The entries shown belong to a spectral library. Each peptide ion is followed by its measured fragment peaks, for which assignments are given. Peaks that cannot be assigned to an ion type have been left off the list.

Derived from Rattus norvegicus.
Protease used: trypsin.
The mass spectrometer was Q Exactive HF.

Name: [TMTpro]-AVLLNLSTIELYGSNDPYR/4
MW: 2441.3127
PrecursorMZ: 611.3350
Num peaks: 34
136.076 659 imm. Y
175.119 189 y1+
183.113 54 internal LS-H2O
187.144 103 internal TI-CO
200.139 102 internal LN-CO
201.123 42 internal LS
215.139 99 internal TI
228.134 134 internal LN
233.128 49 internal PY-CO
243.134 92 internal IE
261.123 40 internal PY
305.214 75 intact tag
321.156 43 y2-NH3+
348.257 91 a1+
376.251 316 b1+
418.208 129 y3-NH3+
435.235 948 y3+
447.325 63 a2+
475.320 691 b2+
550.261 53 y4+
560.409 49 a3+
588.404 999 b3+
664.305 67 y5+
701.488 479 b4+
751.337 118 y6+
791.332 50 y7-NH3+
808.358 487 y7+
815.531 567 b5+
928.615 136 b6+
954.399 43 y8-NH3+
971.421 294 y8+
1084.505 113 y9+
1098.680 88 b8-H2O+
1213.548 108 y10+
Confidence in the match: very strong

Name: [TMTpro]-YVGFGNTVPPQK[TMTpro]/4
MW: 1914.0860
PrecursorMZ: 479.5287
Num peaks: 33
120.081 999 imm. F
136.076 106 imm. Y
167.118 19 internal PP-CO
172.071 62 internal GN
177.102 90 internal GF-CO
195.113 53 internal PP
198.087 53 internal NT-H2O
205.097 37 internal GF
216.098 39 internal NT
226.118 47 internal PQ
255.109 128 internal GNT-H2O
273.119 71 internal GNT
305.214 194 intact tag
319.140 21 internal FGN
323.171 33 internal PPQ
440.282 250 a1+
451.320 382 y1+
468.277 660 b1+
539.351 43 a2+
561.369 38 y2-H2O+
562.351 154 y2-NH3+
567.346 224 b2+
579.378 210 y2+
624.367 639 b3+
659.404 72 y3-NH3+
676.431 582 y3+
743.440 74 a4+
771.433 117 b4+
773.484 612 y4+
828.457 149 b5+
942.499 61 b6+
1025.536 57 b7-H2O+
1043.548 32 b7+
Confidence in the match: very strong

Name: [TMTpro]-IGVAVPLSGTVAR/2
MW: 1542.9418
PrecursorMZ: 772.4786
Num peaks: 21
175.119 60 y1+
229.129 11 y2-NH3+
305.214 62 intact tag
390.303 83 a1+
418.298 172 b1+
475.320 44 b2+
503.293 12 y5+
546.393 20 a3+
574.388 61 b3+
590.326 15 y6+
645.425 113 b4+
716.498 15 a5+
744.490 151 b5+
783.435 40 y8-NH3+
800.462 163 y8+
899.530 50 y9+
954.631 11 b7+
970.568 101 y10+
1069.637 34 y11+
1126.658 272 y12+
1543.948 999 precursor+
Confidence in the match: very strong

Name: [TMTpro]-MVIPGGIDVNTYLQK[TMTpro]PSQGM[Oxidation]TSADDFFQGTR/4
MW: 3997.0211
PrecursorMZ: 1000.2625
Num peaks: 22
120.081 173 imm. F
136.076 108 imm. Y
175.119 96 y1+
212.103 90 internal PGG
305.215 198 intact tag
325.187 63 internal IPGG
436.255 86 b1+
440.214 491 internal PGGID
535.323 288 b2+
648.407 999 b3+
674.453 126 internal LQK[TMTpro]
755.384 242 y6+
859.502 143 b6+
870.411 186 y7+
972.591 92 b7+
985.439 92 y8+
1056.469 89 y9+
1087.616 257 b8+
1143.507 149 y10+
1244.553 130 y11+
1383.770 327 b11-H2O+
1401.772 213 b11+
Confidence in the match: very strong